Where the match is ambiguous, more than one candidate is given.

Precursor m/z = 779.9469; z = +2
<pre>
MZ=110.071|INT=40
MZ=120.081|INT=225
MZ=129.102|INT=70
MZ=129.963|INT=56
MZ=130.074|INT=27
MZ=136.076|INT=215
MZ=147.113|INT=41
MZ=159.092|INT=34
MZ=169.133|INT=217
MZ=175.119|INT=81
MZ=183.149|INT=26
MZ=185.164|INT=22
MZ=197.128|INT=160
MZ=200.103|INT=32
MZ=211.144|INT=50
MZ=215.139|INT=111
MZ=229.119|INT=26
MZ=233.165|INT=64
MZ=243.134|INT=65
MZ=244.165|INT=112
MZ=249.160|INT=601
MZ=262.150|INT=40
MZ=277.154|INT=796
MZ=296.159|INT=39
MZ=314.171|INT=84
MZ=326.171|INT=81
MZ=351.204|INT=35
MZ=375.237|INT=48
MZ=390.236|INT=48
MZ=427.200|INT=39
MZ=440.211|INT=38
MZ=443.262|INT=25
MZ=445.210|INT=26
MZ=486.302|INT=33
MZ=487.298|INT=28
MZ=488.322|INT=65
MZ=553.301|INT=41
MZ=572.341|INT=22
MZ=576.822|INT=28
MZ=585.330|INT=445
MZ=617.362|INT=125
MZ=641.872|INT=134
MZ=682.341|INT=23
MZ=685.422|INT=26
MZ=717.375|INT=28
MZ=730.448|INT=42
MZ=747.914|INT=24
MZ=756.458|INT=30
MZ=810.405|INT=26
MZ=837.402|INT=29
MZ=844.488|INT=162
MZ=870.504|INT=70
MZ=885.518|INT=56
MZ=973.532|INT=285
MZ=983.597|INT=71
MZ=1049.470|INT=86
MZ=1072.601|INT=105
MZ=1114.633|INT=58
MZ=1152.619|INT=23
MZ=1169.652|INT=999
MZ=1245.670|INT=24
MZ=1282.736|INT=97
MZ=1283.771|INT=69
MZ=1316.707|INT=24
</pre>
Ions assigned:
Y immonium 136.076
int. PV-CO 169.133
y1 175.119
int. LP-CO 183.149
int. PV 197.128
int. LP 211.144
int. IE-CO 215.139
int. VE 229.119
int. IE 243.134
a2 249.160
y2 262.150
b2 277.154
int. PVE 326.171
y3 375.237
b3 390.236
int. PVEN 440.211
y4 488.322
int. PVENI 553.301
y10-NH3²⁺ 576.822
y10²⁺ 585.330
y5 617.362
y11²⁺ 641.872
int. PVENIE 682.341
y6 730.448
y7 844.488
y8 973.532
y9 1072.601
y10-NH3 1152.619
y10 1169.652
y11 1282.736
Candidate: LYLPVENIELLSR - 0.99
Modifications: none; Molecular formula: C72H119N17O21; Theoretical neutral mass: 1557.8766 Da; Precursor mass error: +1.7 ppm; Share of listed intensity explained: 76%; Cleavages seen: 11 of 12; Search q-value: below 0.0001; Taxon: Paracoccus denitrificans

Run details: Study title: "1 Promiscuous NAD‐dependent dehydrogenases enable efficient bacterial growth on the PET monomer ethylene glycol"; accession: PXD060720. The biological source of the sample is Paracoccus denitrificans SD1. The study asks which enzymes let Paracoccus denitrificans grow on the PET monomer ethylene glycol. Label-free whole-cell proteomics compared cells grown on ethylene glycol with cells grown on glyoxylate, and also profiled laboratory-evolved strains grown on ethylene glycol. Sample details: material: cells. Proteins were proteolysed with trypsin. Fragmentation: HCD; instrument: Orbitrap Exploris 480.